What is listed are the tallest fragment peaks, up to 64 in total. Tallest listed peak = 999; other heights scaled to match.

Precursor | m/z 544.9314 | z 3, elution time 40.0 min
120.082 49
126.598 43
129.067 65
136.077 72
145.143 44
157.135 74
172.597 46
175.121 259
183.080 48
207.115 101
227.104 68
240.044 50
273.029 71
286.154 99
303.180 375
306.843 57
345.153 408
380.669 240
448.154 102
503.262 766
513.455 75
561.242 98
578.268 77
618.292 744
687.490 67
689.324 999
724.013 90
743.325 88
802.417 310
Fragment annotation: 175.121 y1 +R | 303.180 y2 +Q | 503.262 y4 +AE | 618.292 y5 +D | 689.324 y6 +A | 802.417 y7 +I | 448.154 b4 | 561.242 b5 +L | 286.154 y2-NH3
Rank 1: Q(+0.98)C(+57.02)ASLQAAIADAEQR
Probability: 85%
Lower-ranked matches: QC(+57.02)ASLQ(+0.98)AAIADAEQR (15%)
Modifications: deamidation on Q1 and carbamidomethylation on C2; Monoisotopic mass: 1631.7573 Da; Backbone bonds with an ion: 8 of 14; Protein's organism: Homo sapiens; Neutral mass: 1631.772 Da

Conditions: Source organism: Homo sapiens. Proteins were proteolysed with trypsin. Fragmented using HCD.